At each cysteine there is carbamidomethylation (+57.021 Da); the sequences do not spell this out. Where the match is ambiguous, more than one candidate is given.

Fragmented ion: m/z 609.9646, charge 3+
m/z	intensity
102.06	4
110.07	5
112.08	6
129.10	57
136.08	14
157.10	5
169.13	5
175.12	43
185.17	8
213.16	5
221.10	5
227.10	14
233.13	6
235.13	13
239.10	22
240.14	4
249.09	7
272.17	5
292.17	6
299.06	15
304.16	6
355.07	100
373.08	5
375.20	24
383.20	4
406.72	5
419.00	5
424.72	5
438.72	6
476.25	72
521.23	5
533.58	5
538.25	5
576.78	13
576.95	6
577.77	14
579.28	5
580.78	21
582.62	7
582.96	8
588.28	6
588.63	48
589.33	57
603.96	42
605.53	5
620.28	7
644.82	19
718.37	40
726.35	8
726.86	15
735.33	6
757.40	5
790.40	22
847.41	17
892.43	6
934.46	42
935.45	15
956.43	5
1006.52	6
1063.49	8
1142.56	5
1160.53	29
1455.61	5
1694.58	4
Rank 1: M(+15.99)TKYKPESEELTAER
Confidence in the match: 99%
Modified residues: oxidation on M1
Molecular formula: C77H126N20O29S
Theoretical neutral mass: 1826.8720 Da
Explained intensity: 57%
Organism: Homo sapiens
Fragment ions:
102.06 imm(E)
136.08 imm(Y)
175.12 y1
221.10 a2
227.10 internal PE
249.09 b2
292.17 internal KY
304.16 y2
375.20 y3
383.20 b6++
438.72 b7-H2O++
476.25 y4
580.78 y10++
588.63 parent-CH4SO+++
589.33 y5
603.96 parent-H2O+++
620.28 b10++
644.82 y11++
718.37 y6
726.35 y12++
790.40 y13++
847.41 y7
934.46 y8
1063.49 y9
1160.53 y10

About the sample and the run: The sample analysed here came from Homo sapiens. Sample conditions: method: Q Exactive, LC-MS/MS. Fragmentation type: HCD.